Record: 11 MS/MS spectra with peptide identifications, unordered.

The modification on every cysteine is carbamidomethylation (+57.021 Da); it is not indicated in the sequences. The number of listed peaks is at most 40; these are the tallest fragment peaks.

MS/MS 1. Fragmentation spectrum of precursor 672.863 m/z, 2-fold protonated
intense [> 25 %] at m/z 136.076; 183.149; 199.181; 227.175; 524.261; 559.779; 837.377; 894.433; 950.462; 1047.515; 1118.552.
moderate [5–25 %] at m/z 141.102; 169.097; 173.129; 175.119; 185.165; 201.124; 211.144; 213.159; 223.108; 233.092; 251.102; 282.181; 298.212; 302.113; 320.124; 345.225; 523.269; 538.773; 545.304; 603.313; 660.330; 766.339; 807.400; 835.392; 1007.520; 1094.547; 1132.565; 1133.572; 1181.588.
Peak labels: 175.119 is y1+ +R, 835.392 is y7+, 523.269 is y9++ +PI, 1132.565 is y10+ +S, 213.159 is b2+ +VI, 282.181 is b3-H2O+, 185.165 is a2+, 1133.572 is y10+ isotope
Candidates, best first:
* VISPIEDTPAFR (prob. 90%)
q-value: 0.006

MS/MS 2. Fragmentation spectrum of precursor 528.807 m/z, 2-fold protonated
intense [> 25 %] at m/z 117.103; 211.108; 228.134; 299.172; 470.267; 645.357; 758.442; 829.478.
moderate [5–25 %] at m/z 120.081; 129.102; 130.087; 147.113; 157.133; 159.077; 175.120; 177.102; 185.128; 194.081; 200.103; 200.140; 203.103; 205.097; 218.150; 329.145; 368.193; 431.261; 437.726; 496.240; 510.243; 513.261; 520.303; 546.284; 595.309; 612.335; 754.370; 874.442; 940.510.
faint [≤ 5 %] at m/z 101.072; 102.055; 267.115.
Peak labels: 147.113 is y1+ +K, 218.150 is y2+ +A, 431.261 is y4+ +NV, 546.284 is y5+ +D, 645.357 is y6+ +V, 758.442 is y7+ +L, 829.478 is y8+ +A, 228.134 is b2+ +VQ, 299.172 is b3+ +A, 129.102 is y1-H2O+, 130.087 is y1-NH3+, 940.510 is y9-NH3+, 470.267 is y9-H2O++, 211.108 is b2-NH3+, 200.140 is a2+, 157.133 is int. AL-CO, 185.128 is int. AL, 200.103 is int. QA, 329.145 is int. VDN, 101.072 is immonium Q
Candidates, best first:
* VQALVDNVAK (prob. 99%)
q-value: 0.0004

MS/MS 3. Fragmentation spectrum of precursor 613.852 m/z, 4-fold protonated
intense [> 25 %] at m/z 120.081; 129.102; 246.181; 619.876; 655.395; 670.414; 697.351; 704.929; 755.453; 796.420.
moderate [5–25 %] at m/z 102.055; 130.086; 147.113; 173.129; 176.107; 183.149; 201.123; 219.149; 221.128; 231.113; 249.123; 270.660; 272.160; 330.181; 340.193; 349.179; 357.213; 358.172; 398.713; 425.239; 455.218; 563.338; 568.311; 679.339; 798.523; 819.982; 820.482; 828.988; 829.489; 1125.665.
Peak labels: 147.113 is y1+ +K, 246.181 is y2+ +V, 670.414 is y6+, 1125.665 is y10+, 563.338 is y10++, 619.876 is y11++ +L, 655.395 is y12++ +A, 704.929 is y13++ +V, 755.453 is y14++ +T, 828.988 is y15++ +F, 358.172 is b4+, 568.311 is b6+ +PL, 697.351 is b7+ +E, 349.179 is b7++, 796.420 is b8+ +V, 398.713 is b8++, 129.102 is y1-H2O+, 130.086 is y1-NH3+, 357.213 is y3-H2O+, 819.982 is y15-H2O++, 820.482 is y15-NH3++, 679.339 is b7-H2O+, 173.129 is int. TV-CO, 201.123 is int. TV, 221.128 is int. FT-CO, 231.113 is int. FT-H2O, 249.123 is int. FT, 272.160 is int. TVA, 425.239 is int. PVVE, 102.055 is immonium E, 120.081 is immonium F, 829.489 is y15++ isotope
Candidates, best first:
* GGKDPLEVFTVALNNVKPVVEVK (prob. 99%)
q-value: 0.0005

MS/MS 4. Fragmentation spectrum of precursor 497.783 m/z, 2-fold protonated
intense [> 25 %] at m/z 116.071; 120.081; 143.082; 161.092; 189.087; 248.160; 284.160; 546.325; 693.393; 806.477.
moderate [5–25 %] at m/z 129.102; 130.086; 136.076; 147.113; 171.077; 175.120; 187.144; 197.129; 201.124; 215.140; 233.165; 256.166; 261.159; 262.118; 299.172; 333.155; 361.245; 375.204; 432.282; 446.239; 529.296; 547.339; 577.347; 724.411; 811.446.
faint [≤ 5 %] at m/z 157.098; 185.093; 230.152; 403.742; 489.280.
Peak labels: 147.113 is y1+ +K, 248.160 is y2+ +T, 361.245 is y3+ +L, 432.282 is y4+ +A, 546.325 is y5+ +N, 693.393 is y6+ +F, 806.477 is y7+ +L, 403.742 is y7++, 189.087 is b2+ +ST, 129.102 is y1-H2O+, 130.086 is y1-NH3+, 230.152 is y2-H2O+, 529.296 is y5-NH3+, 171.077 is b2-H2O+, 284.160 is b3-H2O+, 161.092 is a2+, 187.144 is int. TL-CO, 197.129 is int. TL-H2O, 215.140 is int. TL, 233.165 is int. LF-CO, 261.159 is int. LF, 262.118 is int. FN, 299.172 is int. NAL, 333.155 is int. FNA, 375.204 is int. LFN, 446.239 is int. LFNA, 120.081 is immonium F
Candidates, best first:
* STLFNALTK (prob. 99%)
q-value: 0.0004

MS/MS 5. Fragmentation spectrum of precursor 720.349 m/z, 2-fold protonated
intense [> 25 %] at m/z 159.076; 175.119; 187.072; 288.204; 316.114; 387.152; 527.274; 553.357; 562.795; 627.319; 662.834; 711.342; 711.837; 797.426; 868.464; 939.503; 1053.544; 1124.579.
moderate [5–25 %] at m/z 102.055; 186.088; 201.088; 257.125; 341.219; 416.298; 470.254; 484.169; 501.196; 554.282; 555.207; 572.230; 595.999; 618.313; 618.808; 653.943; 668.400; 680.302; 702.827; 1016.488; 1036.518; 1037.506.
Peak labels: 175.119 is y1+ +R, 288.204 is y2+ +L, 416.298 is y3+ +K, 553.357 is y4+ +H, 797.426 is y6+ +ED, 868.464 is y7+ +A, 939.503 is y8+ +A, 470.254 is y8++, 1053.544 is y9+ +N, 527.274 is y9++, 1124.579 is y10+ +A, 562.795 is y10++, 627.319 is y11++ +E, 662.834 is y12++ +A, 187.072 is b2+ +DA, 316.114 is b3+ +E, 387.152 is b4+ +A, 501.196 is b5+ +N, 572.230 is b6+ +A, 1036.518 is y9-NH3+, 554.282 is y10-NH3++, 618.313 is y11-H2O++, 618.808 is y11-NH3++, 484.169 is b5-NH3+, 555.207 is b6-NH3+, 159.076 is a2+, 711.342 is precursor-H2O++, 711.837 is precursor-NH3++, 186.088 is int. AN, 201.088 is int. AE, 257.125 is int. ANA, 102.055 is immonium E
Candidates, best first:
* DAEANAAEDHKLR (prob. 99%)
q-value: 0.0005

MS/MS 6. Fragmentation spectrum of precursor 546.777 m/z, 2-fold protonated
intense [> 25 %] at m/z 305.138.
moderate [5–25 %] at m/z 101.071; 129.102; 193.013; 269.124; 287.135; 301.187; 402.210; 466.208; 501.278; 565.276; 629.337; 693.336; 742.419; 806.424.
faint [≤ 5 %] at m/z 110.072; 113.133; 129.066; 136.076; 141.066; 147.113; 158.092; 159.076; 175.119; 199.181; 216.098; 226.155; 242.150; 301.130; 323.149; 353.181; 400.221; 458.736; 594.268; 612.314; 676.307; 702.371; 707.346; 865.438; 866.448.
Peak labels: 175.119 is y1+ +R, 466.208 is y4+ +GM(+15.99)S, 565.276 is y5+ +V, 693.336 is y6+ +Q, 806.424 is y7+ +L, 159.076 is b2+ +AS, 287.135 is b3+ +Q, 400.221 is b4+ +L, 158.092 is y1-NH3+, 402.210 is y4-CH4SO+, 501.278 is y5-CH4SO+, 629.337 is y6-CH4SO+, 676.307 is y6-NH3+, 742.419 is y7-CH4SO+, 458.736 is y8-H2O++, 141.066 is b2-H2O+, 269.124 is b3-H2O+, 101.071 is immonium Q
Candidates, best first:
* ASQLQVGM(+15.99)SR (prob. 99%)
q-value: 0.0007

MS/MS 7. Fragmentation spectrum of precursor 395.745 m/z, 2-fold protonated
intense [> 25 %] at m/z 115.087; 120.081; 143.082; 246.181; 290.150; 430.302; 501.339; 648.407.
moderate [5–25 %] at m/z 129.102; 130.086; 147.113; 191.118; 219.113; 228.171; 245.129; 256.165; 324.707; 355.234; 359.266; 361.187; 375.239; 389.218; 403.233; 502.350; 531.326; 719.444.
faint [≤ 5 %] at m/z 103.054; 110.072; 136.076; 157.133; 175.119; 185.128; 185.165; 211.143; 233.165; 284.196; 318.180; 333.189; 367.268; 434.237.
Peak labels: 147.113 is y1+ +K, 246.181 is y2+ +V, 359.266 is y3+ +I, 430.302 is y4+ +A, 501.339 is y5+ +A, 648.407 is y6+ +F, 324.707 is y6++, 719.444 is y7+ +A, 143.082 is b2+ +AA, 290.150 is b3+ +F, 361.187 is b4+ +A, 129.102 is y1-H2O+, 130.086 is y1-NH3+, 228.171 is y2-H2O+, 115.087 is a2+, 333.189 is a4+, 157.133 is int. AI-CO, 185.128 is int. AI, 191.118 is int. AF-CO, 219.113 is int. AF, 256.165 is int. AAI, 284.196 is int. AIV, 355.234 is int. AAIV, 403.233 is int. FAAI, 120.081 is immonium F
Candidates, best first:
* AAFAAIVK (prob. 99%)
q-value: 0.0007

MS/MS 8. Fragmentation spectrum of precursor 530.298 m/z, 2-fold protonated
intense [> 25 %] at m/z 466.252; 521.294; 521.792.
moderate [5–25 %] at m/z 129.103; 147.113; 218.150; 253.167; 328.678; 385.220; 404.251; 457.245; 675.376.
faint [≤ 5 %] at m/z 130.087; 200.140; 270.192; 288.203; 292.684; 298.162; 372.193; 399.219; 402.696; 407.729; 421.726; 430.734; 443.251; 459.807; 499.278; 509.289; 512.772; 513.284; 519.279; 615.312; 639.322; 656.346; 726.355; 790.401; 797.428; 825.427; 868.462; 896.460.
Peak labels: 147.113 is y1+ +K, 218.150 is y2+ +A, 404.251 is y4+ +SV, 519.279 is y5+ +D, 675.376 is y6+ +R, 790.401 is y7+ +D, 270.192 is b2+ +LR, 385.220 is b3+ +D, 656.346 is b5+ +RD, 328.678 is b5++, 372.193 is b6++ +S, 421.726 is b7++ +V, 457.245 is b8++ +A, 129.103 is y1-H2O+, 130.087 is y1-NH3+, 200.140 is y2-H2O+, 253.167 is b2-NH3+, 639.322 is b5-NH3+, 726.355 is b6-NH3+, 825.427 is b7-NH3+, 896.460 is b8-NH3+, 521.294 is precursor-H2O++, 521.792 is precursor-NH3++
Candidates, best first:
* LRDRDSVAK (prob. 99%)
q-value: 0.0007

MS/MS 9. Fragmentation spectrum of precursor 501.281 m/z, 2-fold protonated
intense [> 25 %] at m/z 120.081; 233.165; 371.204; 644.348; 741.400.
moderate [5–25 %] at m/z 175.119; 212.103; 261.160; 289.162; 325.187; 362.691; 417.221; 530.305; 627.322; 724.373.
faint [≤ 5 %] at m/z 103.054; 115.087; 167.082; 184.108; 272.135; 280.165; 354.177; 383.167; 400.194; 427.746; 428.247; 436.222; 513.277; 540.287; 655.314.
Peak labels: 175.119 is y1+ +R, 289.162 is y2+ +N, 417.221 is y3+ +Q, 530.305 is y4+ +L, 644.348 is y5+ +N, 741.400 is y6+ +P, 371.204 is y6++, 427.746 is y7++ +L, 261.160 is b2+ +FL, 272.135 is y2-NH3+, 400.194 is y3-NH3+, 513.277 is y4-NH3+, 627.322 is y5-NH3+, 724.373 is y6-NH3+, 362.691 is y6-NH3++, 233.165 is a2+, 184.108 is int. PN-CO, 212.103 is int. PN, 325.187 is int. LPN, 120.081 is immonium F, 428.247 is y7++ isotope
Candidates, best first:
* FLPNLQNR (prob. 99%)
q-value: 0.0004

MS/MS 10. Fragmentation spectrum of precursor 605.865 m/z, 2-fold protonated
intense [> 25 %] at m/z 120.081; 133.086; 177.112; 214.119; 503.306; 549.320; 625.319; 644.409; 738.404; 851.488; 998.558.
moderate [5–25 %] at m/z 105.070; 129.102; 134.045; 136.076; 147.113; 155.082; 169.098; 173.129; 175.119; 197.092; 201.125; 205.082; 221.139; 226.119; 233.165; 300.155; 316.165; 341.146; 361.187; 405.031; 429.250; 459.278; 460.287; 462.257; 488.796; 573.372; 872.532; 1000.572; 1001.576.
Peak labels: 175.119 is y1+ +R, 460.287 is y4+ +TLA, 573.372 is y5+ +L, 644.409 is y6+ +A, 1000.572 is y10+, 549.320 is y11++ +P, 1001.576 is y10+ isotope
Candidates, best first:
* IPGADIALTLAR (prob. 90%)
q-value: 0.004

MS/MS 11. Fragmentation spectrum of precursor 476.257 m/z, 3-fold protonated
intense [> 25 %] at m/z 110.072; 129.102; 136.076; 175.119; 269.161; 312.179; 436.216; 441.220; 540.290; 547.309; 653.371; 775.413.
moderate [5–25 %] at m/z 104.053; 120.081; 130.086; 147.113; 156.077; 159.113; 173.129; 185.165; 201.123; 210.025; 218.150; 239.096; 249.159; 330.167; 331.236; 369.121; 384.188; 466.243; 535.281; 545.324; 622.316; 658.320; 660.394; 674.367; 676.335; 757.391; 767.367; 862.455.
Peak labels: 147.113 is y1+ +K, 218.150 is y2+ +A, 331.236 is y3+ +L, 547.309 is y5+ +SE, 660.394 is y6+ +L, 775.413 is y7+ +D, 862.455 is y8+ +S, 466.243 is b4+, 767.367 is b7+ +VSD, 384.188 is b7++, 129.102 is y1-H2O+, 130.086 is y1-NH3+, 201.123 is y2-NH3+, 330.167 is int. LSE, 110.072 is immonium H
Candidates, best first:
* HKEAVSDLSELAK (prob. 99%)
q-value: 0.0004

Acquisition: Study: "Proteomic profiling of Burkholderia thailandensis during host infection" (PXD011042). The study covers Homo sapiens and Burkholderia thailandensis. Protein digestion was performed with trypsin. Instrument used: Q Exactive.